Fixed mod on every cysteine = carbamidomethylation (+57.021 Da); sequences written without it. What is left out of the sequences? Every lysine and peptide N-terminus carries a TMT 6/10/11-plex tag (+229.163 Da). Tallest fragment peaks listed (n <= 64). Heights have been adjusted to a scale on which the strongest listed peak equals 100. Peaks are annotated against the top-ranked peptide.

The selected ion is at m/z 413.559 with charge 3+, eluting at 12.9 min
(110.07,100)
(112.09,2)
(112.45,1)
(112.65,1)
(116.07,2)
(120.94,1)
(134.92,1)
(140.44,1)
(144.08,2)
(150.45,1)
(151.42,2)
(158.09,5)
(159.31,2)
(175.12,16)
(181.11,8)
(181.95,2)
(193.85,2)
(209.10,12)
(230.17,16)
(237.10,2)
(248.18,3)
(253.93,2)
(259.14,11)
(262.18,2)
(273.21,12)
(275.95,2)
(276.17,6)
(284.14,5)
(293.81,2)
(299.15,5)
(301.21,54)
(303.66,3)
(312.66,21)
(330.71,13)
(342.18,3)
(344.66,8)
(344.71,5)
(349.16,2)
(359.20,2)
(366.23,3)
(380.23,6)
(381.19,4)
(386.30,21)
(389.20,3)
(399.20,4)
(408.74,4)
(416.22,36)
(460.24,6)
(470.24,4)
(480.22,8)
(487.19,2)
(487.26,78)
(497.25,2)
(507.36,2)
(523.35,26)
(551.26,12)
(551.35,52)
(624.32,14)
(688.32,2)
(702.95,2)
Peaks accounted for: y1+ at 175.12, y2+ at 276.17, y4+ at 480.22, y5+ at 551.26, y6+ at 688.32, y6++ at 344.66, b1+ at 301.21, b3+ at 551.35, b4++ at 344.71, b5++ at 380.23, b6++ at 408.74, y1-NH3+ at 158.09, y2-NH3+ at 259.14, y3-CH4SO+ at 359.20, y4-CH4SO+ at 416.22, y5-CH4SO+ at 487.26, y6-CH4SO+ at 624.32, y6-CH4SO++ at 312.66, a1+ at 273.21, a2+ at 386.30, a3+ at 523.35, int HA-CO at 181.11, int HA at 209.10, immonium H at 110.07, immonium R-NH3 at 112.09, tag ion at 230.17
Peptide: AIHHAGM(ox)TR
Est. probability: 99%
Elemental formula: C49[13C]4H88N17[15N]O14S | Intensity explained: 85% | Bond coverage: 7 of 8 | Neutral mass: 1237.655 Da | Termini: one end was not made by the enzyme | Stretches of unproven order: I2-H3

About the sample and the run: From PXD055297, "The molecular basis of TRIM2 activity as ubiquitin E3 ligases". The study's record names Homo sapiens and Mus musculus. The sample: method: TMT isobaric labelling, high pH reversed-phase fractionation, nanoLC-MS/MS DDA; fraction: fraction 10. Proteolysis was carried out with trypsin. Fragmented by HCD.